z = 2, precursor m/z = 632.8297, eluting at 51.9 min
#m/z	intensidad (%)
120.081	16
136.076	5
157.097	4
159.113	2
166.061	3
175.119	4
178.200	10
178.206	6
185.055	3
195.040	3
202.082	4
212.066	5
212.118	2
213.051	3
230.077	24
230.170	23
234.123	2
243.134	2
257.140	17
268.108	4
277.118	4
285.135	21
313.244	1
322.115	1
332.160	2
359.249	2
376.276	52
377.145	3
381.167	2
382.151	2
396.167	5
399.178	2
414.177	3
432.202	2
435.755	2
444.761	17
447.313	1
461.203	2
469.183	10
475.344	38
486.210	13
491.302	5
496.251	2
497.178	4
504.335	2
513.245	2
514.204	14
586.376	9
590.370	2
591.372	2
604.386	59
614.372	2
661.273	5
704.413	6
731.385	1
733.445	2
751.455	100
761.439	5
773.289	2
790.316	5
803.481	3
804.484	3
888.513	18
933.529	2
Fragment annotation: 376.276 (y1) | 475.344 (y2) | 604.386 (y3) | 751.455 (y4) | 888.513 (y5) | 444.761 (y5(2+)) | 230.077 (b2) | 377.145 (b3) | 514.204 (b4) | 661.273 (b5) | 790.316 (b6) | 359.249 (y1-17) | 586.376 (y3-18) | 733.445 (y4-18) | 435.755 (y5-18(2+)) | 212.066 (b2-18) | 213.051 (b2-17) | 497.178 (b4-17) | 773.289 (b6-17) | 202.082 (a2) | 486.210 (a4) | 257.140 (internal FH-28) | 277.118 (internal FE) | 285.135 (internal FH) | 396.167 (internal HFE-18) | 399.178 (internal NFH) | 414.177 (internal HFE) | 432.202 (internal FHF) | 513.245 (internal HFEV) | 120.081 (imm F) | 230.170 (tag ion)
Proposed peptide: DNFHFEVK[TMT6plex] (confidence 99%)
Mods: a TMT 6/10/11-plex tag on K8 | Calculated monoisotopic mass: 1263.6451 Da | Mass error: -0.2 ppm | Explained intensity: 82% | Backbone bonds with an ion: 6 of 7 | From protein: NAD(P) transhydrogenase, mitochondrial (Nnt, Q61941) | Species: Mus musculus | Precursor neutral mass: 1263.645 Da | Stretches of unproven order: D1-N2

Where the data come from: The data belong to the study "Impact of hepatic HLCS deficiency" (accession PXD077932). Derived from Mus musculus. Recorded for this sample: run type: fraction series; material: liver; genotype: Hlcs floxed; time: 24 h fasted; tmt mix: eGFP-injected control and iCre-injected Hlcs liver knockout; fraction: 19. For digestion, trypsin was used. Precursors were fragmented using HCD; instrument: Orbitrap Fusion Lumos.